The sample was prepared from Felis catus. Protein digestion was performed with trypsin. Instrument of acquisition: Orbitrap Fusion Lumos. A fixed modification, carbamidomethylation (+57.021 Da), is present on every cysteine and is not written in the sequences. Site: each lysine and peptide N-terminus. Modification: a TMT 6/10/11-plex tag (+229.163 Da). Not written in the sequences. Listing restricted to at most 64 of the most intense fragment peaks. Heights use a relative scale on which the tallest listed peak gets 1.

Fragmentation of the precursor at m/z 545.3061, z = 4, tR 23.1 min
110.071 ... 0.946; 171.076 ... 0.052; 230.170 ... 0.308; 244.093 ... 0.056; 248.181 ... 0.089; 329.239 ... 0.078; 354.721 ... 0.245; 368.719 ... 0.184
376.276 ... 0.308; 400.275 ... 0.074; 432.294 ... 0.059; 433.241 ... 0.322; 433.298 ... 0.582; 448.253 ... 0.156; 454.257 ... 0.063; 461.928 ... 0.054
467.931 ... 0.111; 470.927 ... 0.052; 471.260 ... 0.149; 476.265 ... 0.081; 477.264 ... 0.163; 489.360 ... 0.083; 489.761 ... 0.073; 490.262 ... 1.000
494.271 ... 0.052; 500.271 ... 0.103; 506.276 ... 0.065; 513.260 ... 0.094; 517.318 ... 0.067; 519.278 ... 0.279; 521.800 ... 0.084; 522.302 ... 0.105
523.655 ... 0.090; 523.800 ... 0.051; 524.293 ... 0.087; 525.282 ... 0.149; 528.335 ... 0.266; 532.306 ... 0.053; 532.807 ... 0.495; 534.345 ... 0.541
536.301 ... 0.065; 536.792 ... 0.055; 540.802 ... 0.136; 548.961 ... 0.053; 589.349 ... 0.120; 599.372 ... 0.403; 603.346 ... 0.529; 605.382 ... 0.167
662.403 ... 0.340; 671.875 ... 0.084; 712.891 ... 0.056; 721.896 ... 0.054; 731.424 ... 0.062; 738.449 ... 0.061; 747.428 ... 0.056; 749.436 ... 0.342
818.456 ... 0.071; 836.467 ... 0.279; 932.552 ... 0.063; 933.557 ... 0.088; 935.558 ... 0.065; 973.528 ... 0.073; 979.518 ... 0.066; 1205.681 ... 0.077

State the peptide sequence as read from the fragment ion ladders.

Precursor (4+) at m/z 545.3061: neutral mass 2177.195 Da.

Start at 19.018 (water plus a proton) and follow the y series from the C-terminus:
y1 376.276: +357.258 = K(+229.16)
y2 433.298: +57.022 = G
y3 534.345: +101.047 = T
y4 605.382: +71.037 = A
y5 662.403: +57.021 = G
y6 749.436: +87.033 = S
y7 836.467: +87.031 = S
y8 973.528: +137.061 = H
Final y -> MH+: 1204.67 = an unresolved gap

b ladder, read from the N-terminal end, beginning with a proton (1.007):
b1 329.239: +328.232 = V with the terminal +229.16
b2 400.275: +71.036 = A
b3 528.335: +128.060 = Q
b4 599.372: +71.037 = A
b ion 979.518: +380.146 = an unresolved gap
b ion 1205.681: +226.163 = a mass that would fit L/I + L/I

Putting the steps together: VAQA[380.146][226.163]HSSGATGK. This is not a full sequence.

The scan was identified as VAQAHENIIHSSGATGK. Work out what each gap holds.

380.146 = HEN (calculated 380.144)
226.163 = II (calculated 226.168)
Its calculated mass is 2177.196 Da, and the precursor gives 2177.195.

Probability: 99%
Identified fragments: 490.262 (b7 2+), 110.071 (H immonium), 433.298 (y2), 534.345 (y3), 603.346 (b9 2+), 599.372 (b4), 749.436 (y6), 662.403 (y5), 433.241 (b6 2+), 376.276 (y1), 230.170 (intact tag), 836.467 (y7), 528.335 (b3), 368.719 (b5 2+), 605.382 (y4), 477.264 (b11 3+), 448.253 (b10 3+), 525.282 (b13 3+), 540.802 (precursor-H2O 4+), 671.875 (b10 2+), 329.239 (b1), 1205.681 (b9), 400.275 (b2), 973.528 (y8), 818.456 (y7-H2O), 517.318 (y3-NH3), 979.518 (b7), 506.276 (b12 3+), 731.424 (y6-H2O), 712.891 (y12-H2O 2+), 244.093 (internal-EN), 721.896 (y12 2+), 548.961 (b14 3+)